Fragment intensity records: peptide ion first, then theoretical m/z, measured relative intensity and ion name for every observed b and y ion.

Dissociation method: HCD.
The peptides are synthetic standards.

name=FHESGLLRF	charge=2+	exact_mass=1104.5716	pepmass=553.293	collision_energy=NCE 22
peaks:
[166.086,5] = y1
[285.135,76] = b2
[322.187,3] = y2
[414.177,25] = b3
[435.271,3] = y3
[470.754,19] = b8²⁺
[479.759,66] = y8²⁺
[501.209,5] = b4
[548.355,2] = y4
[558.231,1] = b5
[605.377,8] = y5
[671.315,3] = b6
[692.409,35] = y6
[784.399,2] = b7
[821.452,100] = y7

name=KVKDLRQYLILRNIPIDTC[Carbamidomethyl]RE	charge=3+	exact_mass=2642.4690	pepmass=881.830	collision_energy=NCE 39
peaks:
[148.060,8] = y1
[228.171,11] = b2
[304.162,7] = y2
[356.266,3] = b3
[445.705,5] = y7²⁺
[464.192,5] = y3
[471.293,5] = b4
[516.303,7] = b8²⁺
[565.240,100] = y4
[572.846,18] = b9²⁺
[629.388,13] = b10²⁺
[637.320,3] = y10²⁺
[680.267,13] = y5
[685.930,7] = b11²⁺
[693.862,2] = y11²⁺
[740.478,4] = b6
[763.980,11] = b12²⁺
[793.351,8] = y6
[821.002,10] = b13²⁺
[888.477,7] = y14²⁺
[890.404,54] = y7
[952.507,8] = y15²⁺
[1003.488,7] = y8
[1031.600,11] = b8
[1040.125,34] = b17²⁺
[1144.684,3] = b9
[1257.768,2] = b10

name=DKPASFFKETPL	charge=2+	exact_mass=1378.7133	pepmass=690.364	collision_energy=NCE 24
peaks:
[229.155,100] = y2
[244.129,41] = b2
[330.202,9] = y3
[341.182,2] = b3
[412.219,5] = b4
[459.245,1] = y4
[499.251,4] = b5
[568.803,88] = y10²⁺
[576.290,7] = b10²⁺
[587.340,6] = y5
[624.817,8] = b11²⁺
[632.850,23] = y11²⁺
[646.320,5] = b6
[734.408,9] = y6
[793.388,4] = b7
[881.477,8] = y7
[921.483,3] = b8
[968.509,11] = y8
[1039.546,7] = y9
[1050.526,4] = b9
[1136.599,65] = y10
[1151.573,34] = b10

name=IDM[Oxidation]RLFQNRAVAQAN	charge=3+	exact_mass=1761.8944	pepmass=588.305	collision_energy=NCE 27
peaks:
[133.061,65] = y1
[204.098,25] = y2
[229.118,2] = b2
[332.156,2] = y3
[403.194,2] = y4
[595.809,2] = b9²⁺
[631.327,4] = b10²⁺
[680.861,28] = b11²⁺
[716.380,45] = b12²⁺
[767.899,1] = y13²⁺
[780.409,100] = b13²⁺
[815.928,94] = b14²⁺
[825.412,3] = y14²⁺

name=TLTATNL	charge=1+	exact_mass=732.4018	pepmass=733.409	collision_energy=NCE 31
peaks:
[215.139,51] = b2
[246.145,46] = y2
[316.187,53] = b3
[347.193,85] = y3
[387.224,60] = b4
[418.230,38] = y4
[488.271,69] = b5
[519.277,100] = y5
[602.314,38] = b6

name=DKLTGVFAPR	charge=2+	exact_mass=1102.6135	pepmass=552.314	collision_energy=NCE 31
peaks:
[175.119,23] = y1
[244.129,35] = b2
[272.172,63] = y2
[343.209,7] = y3
[357.213,29] = b3
[458.261,8] = b4
[490.277,23] = y4
[494.801,12] = y9²⁺
[589.346,10] = y5
[614.351,5] = b6
[646.367,48] = y6
[747.415,100] = y7
[761.419,2] = b7
[860.499,60] = y8

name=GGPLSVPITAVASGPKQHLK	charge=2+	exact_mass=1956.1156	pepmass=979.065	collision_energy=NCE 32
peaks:
[147.113,1] = y1
[212.103,10] = b3
[325.187,6] = b4
[397.256,4] = y3
[412.219,11] = b5
[511.287,7] = b6
[525.314,2] = y4
[618.857,2] = y12²⁺
[723.925,25] = y14²⁺
[750.462,5] = y6
[773.459,3] = y15²⁺
[807.484,7] = y7
[816.975,1] = y16²⁺
[894.516,9] = y8
[922.044,2] = y18²⁺
[965.553,13] = y9
[1064.621,8] = y10
[1135.658,6] = y11
[1236.706,8] = y12
[1349.790,3] = y13
[1446.843,100] = y14
[1545.911,4] = y15
[1632.943,4] = y16

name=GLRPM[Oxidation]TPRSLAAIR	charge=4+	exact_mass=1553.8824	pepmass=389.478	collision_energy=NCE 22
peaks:
[164.111,7] = b3²⁺
[171.113,6] = b2
[175.119,11] = y1
[180.124,5] = y3²⁺
[215.642,5] = y4²⁺
[286.155,7] = b5²⁺
[288.203,22] = y2
[295.187,1] = y8³⁺
[327.214,12] = b3
[336.679,5] = b6²⁺
[359.240,55] = y3
[410.233,19] = y11³⁺
[430.277,18] = y4
[442.277,52] = y8²⁺
[462.266,100] = y12³⁺
[492.801,16] = y9²⁺
[499.961,5] = y13³⁺
[506.771,9] = b9²⁺
[563.313,64] = b10²⁺
[566.319,4] = y10²⁺
[571.302,5] = b5
[598.832,25] = b11²⁺
[614.845,8] = y11²⁺
[634.351,3] = b12²⁺